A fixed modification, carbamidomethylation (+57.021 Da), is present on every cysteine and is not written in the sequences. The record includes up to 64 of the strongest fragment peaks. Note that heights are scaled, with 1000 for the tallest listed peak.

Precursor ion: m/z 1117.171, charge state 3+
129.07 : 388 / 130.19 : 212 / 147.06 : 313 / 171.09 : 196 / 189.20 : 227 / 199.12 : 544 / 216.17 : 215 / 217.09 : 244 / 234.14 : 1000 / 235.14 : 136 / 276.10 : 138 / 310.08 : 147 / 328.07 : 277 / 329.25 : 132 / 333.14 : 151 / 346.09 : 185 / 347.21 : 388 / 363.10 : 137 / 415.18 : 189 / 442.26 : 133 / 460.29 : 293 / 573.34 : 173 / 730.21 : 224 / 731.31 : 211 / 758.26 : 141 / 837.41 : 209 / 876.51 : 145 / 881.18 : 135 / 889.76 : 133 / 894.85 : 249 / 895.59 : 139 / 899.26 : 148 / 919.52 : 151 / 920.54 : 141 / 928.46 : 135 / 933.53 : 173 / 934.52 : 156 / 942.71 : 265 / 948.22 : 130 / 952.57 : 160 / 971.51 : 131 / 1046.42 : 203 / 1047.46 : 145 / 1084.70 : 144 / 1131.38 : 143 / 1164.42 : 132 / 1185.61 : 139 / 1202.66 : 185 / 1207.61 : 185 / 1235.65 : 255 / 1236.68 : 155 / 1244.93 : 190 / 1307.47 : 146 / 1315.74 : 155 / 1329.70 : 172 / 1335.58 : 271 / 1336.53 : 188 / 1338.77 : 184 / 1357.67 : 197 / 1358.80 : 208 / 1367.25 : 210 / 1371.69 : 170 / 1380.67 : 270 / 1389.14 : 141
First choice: ESESCDCLQGFQLTHSLGGGTGSGMGTLLISK with a sodium ion in place of a proton (+21.982 Da) (unlocalised)
Estimated confidence: fairly confident
Next best: n/a
What each peak is:
y1 +K 147.06
y2 +S 234.14
y3 +I 347.21
y4 +L 460.29
y5 +L 573.34
y9 919.52
y15 1335.58
y18^2+ +HSL 837.41
b2 +ES 217.09
b3 +E 346.09
b6 +SCD[+21.9819] 730.21
b9 +CLQ 1131.38
b26^2+ 1338.77
b27^2+ +T 1389.14
y1-H2O 129.07
y4-H2O 442.26
b2-H2O 199.12
b3-H2O 328.07
b4-H2O 415.18
b24-H2O^2+ 1235.65
b26-H2O^2+ 1329.70
a11 1307.47
y15 isotope 1336.53

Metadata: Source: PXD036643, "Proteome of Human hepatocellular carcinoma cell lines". Taxonomy: Homo sapiens. Recorded for this sample: run type: fraction series; strain: HCCLM3; material: cultured cells; health: hepatocellular carcinoma; medium: DMEM with 10% fetal bovine serum; extract: whole-cell lysate tryptic peptides, high-pH reversed-phase fractionated; fraction: 6. Proteins were subjected to digestion with trypsin. MS instrument: Q Exactive HF | fragmentation: HCD. The fragment scans are low resolution (about ±0.5 m/z).